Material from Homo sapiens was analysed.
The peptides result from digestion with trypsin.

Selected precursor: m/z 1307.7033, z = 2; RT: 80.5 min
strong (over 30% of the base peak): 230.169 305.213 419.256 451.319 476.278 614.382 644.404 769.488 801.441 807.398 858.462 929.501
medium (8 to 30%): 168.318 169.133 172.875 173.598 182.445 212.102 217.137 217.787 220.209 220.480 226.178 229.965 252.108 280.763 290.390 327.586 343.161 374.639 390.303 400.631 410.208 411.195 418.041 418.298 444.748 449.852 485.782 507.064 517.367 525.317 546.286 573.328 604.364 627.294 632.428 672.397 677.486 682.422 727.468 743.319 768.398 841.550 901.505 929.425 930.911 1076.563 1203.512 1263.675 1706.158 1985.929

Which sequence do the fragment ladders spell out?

From precursor m/z 1307.7033 and charge 2+, the neutral mass comes to 2613.392 Da.

From the C-terminus, the y series, with water plus one proton (19.018) as its origin:
y1 451.319: +432.301 = K(+304.21)
y2 614.382: +163.063 = Y
y3 727.468: +113.086 = L/I
Subtracting the last y ion from MH+: 1886.93 = an unread stretch

Reading from the N-terminal end, the b series starts at a proton (1.007):
b1 419.256: +418.249 = N with the terminal +304.21
b2 476.278: +57.022 = G
b3 573.328: +97.050 = P
b4 672.397: +99.069 = V
b5 801.441: +129.044 = E
b6 858.462: +57.021 = G
b7 929.501: +71.039 = A
b8 1076.563: +147.062 = F

Given the precursor mass, the b ion at 1076.563 and the y ion at 727.468 break bonds that are 811.38 apart: an unread stretch

Combined: [TMTpro]-NGPVEGAF[gap 811.38]LYK[TMTpro]. These steps give only the mass of each gap. Read L as L or I.

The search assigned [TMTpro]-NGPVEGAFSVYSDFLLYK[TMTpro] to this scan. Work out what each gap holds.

- SVYSDFL: calculated 811.375, observed 811.38
Total: 2613.398 Da calculated, 2613.392 Da from the precursor.

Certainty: confident
Annotated peaks: [(451.319, "y(1) +K[TMTpro]"), (614.382, "y(2) +Y"), (727.468, "y(3) +L"), (419.256, "b(1) +[TMTpro]-N"), (476.278, "b(2) +G"), (573.328, "b(3) +P"), (672.397, "b(4) +V"), (801.441, "b(5) +E"), (858.462, "b(6) +G"), (929.501, "b(7) +A"), (1076.563, "b(8) +F"), (644.404, "a(4)"), (901.505, "a(7)"), (305.213, "cleaved tag")]